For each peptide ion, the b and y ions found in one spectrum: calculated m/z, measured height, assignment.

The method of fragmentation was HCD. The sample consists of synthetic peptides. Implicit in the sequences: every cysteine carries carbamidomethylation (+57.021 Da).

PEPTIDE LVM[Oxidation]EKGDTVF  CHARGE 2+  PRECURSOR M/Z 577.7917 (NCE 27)
166.086[100.0] = y_1
213.160[33.4] = b_2
265.155[12.1] = y_2
360.195[12.6] = b_3
395.194[2.0] = b_7^2+
445.718[21.9] = b_8^2+
471.715[2.6] = y_8^2+
489.238[6.7] = b_4
495.252[7.7] = b_9^2+
521.250[5.8] = y_9^2+
617.333[3.7] = b_5
666.346[4.3] = y_6
674.354[1.3] = b_6
789.381[8.0] = b_7
795.388[8.4] = y_7
890.429[44.6] = b_8
942.424[40.0] = y_8
989.497[23.2] = b_9
1041.492[3.6] = y_9

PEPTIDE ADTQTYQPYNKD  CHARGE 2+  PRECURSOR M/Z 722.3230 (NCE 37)
134.045[0.4] = y_1
187.071[26.7] = b_2
262.140[33.0] = y_2
288.119[13.4] = b_3
376.183[39.9] = y_3
517.225[7.5] = b_5
539.246[11.8] = y_4
636.299[100.0] = y_5
680.289[2.0] = b_6
764.357[2.7] = y_6
808.347[1.1] = b_7
927.421[6.4] = y_7
1028.468[9.0] = y_8
1156.527[1.0] = y_9

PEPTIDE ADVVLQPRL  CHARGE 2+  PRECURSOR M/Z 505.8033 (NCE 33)
132.102[0.2] = y_1
187.071[14.2] = b_2
257.161[0.2] = y_4^2+
286.140[46.6] = b_3
288.203[1.9] = y_2
313.703[1.3] = y_5^2+
363.237[0.6] = y_6^2+
385.208[7.8] = b_4
385.256[39.4] = y_3
412.771[0.2] = y_7^2+
498.292[1.6] = b_5
513.314[46.2] = y_4
626.398[100.0] = y_5
725.467[59.0] = y_6
824.535[12.6] = y_7
939.562[2.8] = y_8

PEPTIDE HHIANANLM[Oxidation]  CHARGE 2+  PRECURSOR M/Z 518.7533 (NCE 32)
166.053[100.0] = y_1
275.125[37.9] = b_2
279.137[35.6] = y_2
287.148[7.7] = b_5^2+
322.667[9.9] = b_6^2+
379.688[12.1] = b_7^2+
388.209[16.8] = b_3
393.180[3.6] = y_3
436.230[10.3] = b_8^2+
459.246[12.3] = b_4
464.217[1.8] = y_4
573.289[17.0] = b_5
644.326[24.5] = b_6
758.369[52.2] = b_7
871.453[17.7] = b_8

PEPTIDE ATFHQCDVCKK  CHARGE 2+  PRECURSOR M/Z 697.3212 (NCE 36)
147.113[55.8] = y_1
173.092[7.9] = b_2
275.208[59.4] = y_2
430.671[9.0] = b_7^2+
435.238[74.7] = y_3
457.219[54.6] = b_4
534.307[47.8] = y_4
537.745[97.0] = y_8^2+
585.278[52.4] = b_5
611.279[27.2] = y_9^2+
649.334[8.1] = y_5
661.803[20.8] = y_10^2+
745.309[9.9] = b_6
809.364[76.5] = y_6
860.336[100.0] = b_7
937.423[70.1] = y_7
959.404[47.9] = b_8
1074.482[41.5] = y_8
1119.435[19.3] = b_9

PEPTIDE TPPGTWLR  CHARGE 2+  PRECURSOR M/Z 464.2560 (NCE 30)
175.119[3.1] = y_1
199.108[12.8] = b_2
288.203[0.9] = y_2
296.160[0.5] = b_3
365.206[16.7] = y_6^2+
413.732[42.7] = y_7^2+
474.282[1.5] = y_3
575.330[2.3] = y_4
632.352[13.5] = y_5
729.404[100.0] = y_6
826.457[1.9] = y_7

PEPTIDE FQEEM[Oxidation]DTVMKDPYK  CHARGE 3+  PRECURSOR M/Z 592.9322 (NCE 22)
147.113[7.2] = y_1
276.134[33.9] = b_2
391.199[1.9] = y_6^2+
405.177[4.0] = b_3
407.229[30.7] = y_3
491.257[4.7] = y_8^2+
622.289[2.5] = y_10^2+
650.351[1.5] = y_5
685.784[32.3] = b_11^2+
686.810[13.0] = y_11^2+
751.331[100.0] = y_12^2+
781.391[4.0] = y_6
815.360[11.5] = y_13^2+
815.842[10.5] = b_13^2+
880.460[1.3] = y_7

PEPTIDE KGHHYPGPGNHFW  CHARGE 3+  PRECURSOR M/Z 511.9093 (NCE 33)
186.124[10.0] = b_2
205.097[100.0] = y_1
230.624[24.7] = b_4^2+
302.137[5.9] = y_4^2+
312.156[80.0] = b_5^2+
323.183[44.1] = b_3
352.166[62.3] = y_2
360.682[15.6] = b_6^2+
379.174[61.9] = y_6^2+
389.193[27.8] = b_7^2+
407.685[6.8] = y_7^2+
437.720[3.8] = b_8^2+
456.212[87.8] = y_8^2+
460.242[84.6] = b_4
466.230[3.4] = b_9^2+
489.224[22.5] = y_3
523.252[33.2] = b_10^2+
537.743[5.3] = y_9^2+
591.781[31.3] = b_11^2+
603.267[4.1] = y_4
623.305[70.8] = b_5
660.289[11.9] = y_5
665.315[5.6] = b_12^2+
703.313[3.4] = y_12^2+
720.358[1.5] = b_6
757.342[38.6] = y_6
777.379[9.7] = b_7
814.363[39.7] = y_7
911.416[45.4] = y_8
931.453[1.7] = b_9
1045.496[9.1] = b_10
1074.479[1.9] = y_9

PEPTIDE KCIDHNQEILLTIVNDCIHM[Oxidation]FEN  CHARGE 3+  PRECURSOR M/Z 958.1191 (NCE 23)
133.061[19.1] = y_1
262.103[10.3] = y_2
513.227[12.4] = b_8^2+
569.769[38.9] = b_9^2+
626.311[90.1] = b_10^2+
682.853[96.4] = b_11^2+
693.266[19.3] = y_5
704.305[5.0] = y_11^2+
733.377[100.0] = b_12^2+
754.829[8.0] = y_12^2+
789.919[51.7] = b_13^2+
806.350[7.1] = y_6
811.371[5.5] = y_13^2+
839.453[57.5] = b_14^2+
896.475[19.7] = b_15^2+
953.988[9.1] = b_16^2+
966.381[7.9] = y_7
1034.004[6.1] = b_17^2+
1081.408[13.3] = y_8
1090.546[16.9] = b_18^2+
1138.531[6.9] = b_9
1195.451[32.3] = y_9
1251.615[6.6] = b_10
1294.519[30.2] = y_10
1306.127[10.3] = b_21^2+
1407.603[5.2] = y_11
1508.651[6.1] = y_12

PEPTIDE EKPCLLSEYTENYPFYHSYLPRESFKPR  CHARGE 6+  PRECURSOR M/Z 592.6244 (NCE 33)
175.119[15.1] = y_1
255.141[2.4] = y_6^3+
258.145[4.7] = b_2
506.272[14.1] = y_12^3+
508.785[9.6] = y_8^2+
560.627[13.8] = y_13^3+
565.327[11.5] = y_9^2+
609.649[19.3] = y_14^3+
628.312[4.6] = b_5
634.367[3.9] = y_5
642.000[100.0] = y_15^3+
646.859[11.4] = y_10^2+
690.375[42.7] = y_11^2+
696.355[13.4] = y_16^3+
734.369[5.8] = y_17^3+
741.396[3.7] = b_6
758.905[31.4] = y_12^2+
777.383[5.5] = y_18^3+
828.428[6.8] = b_7
840.436[33.2] = y_13^2+
913.970[13.6] = y_14^2+
962.497[28.6] = y_15^2+

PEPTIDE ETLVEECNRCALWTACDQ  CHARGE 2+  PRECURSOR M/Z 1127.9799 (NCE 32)
147.076[12.2] = y_1
262.103[56.1] = y_2
344.182[23.6] = b_3
422.134[100.0] = y_3
443.250[7.3] = b_4
493.171[14.2] = y_4
594.219[21.8] = y_5
780.298[25.1] = y_6
831.374[8.2] = b_13^2+
1362.578[9.2] = b_11
1475.662[43.5] = b_12
1661.741[12.5] = b_13

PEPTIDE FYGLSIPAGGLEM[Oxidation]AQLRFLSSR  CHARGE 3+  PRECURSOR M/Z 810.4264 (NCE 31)
175.119[2.0] = y_1
311.139[8.4] = b_2
349.183[0.7] = y_3
368.160[20.0] = b_3
481.245[1.8] = b_4
568.277[3.2] = b_5
609.336[1.0] = y_5
612.830[1.8] = y_10^2+
681.361[1.0] = b_6
762.404[0.9] = y_13^2+
790.914[3.3] = y_14^2+
826.433[3.3] = y_15^2+
874.959[100.0] = y_16^2+
931.501[9.3] = y_17^2+
975.017[22.1] = y_18^2+
1031.559[2.4] = y_19^2+
1060.070[17.6] = y_20^2+
1141.602[0.9] = y_21^2+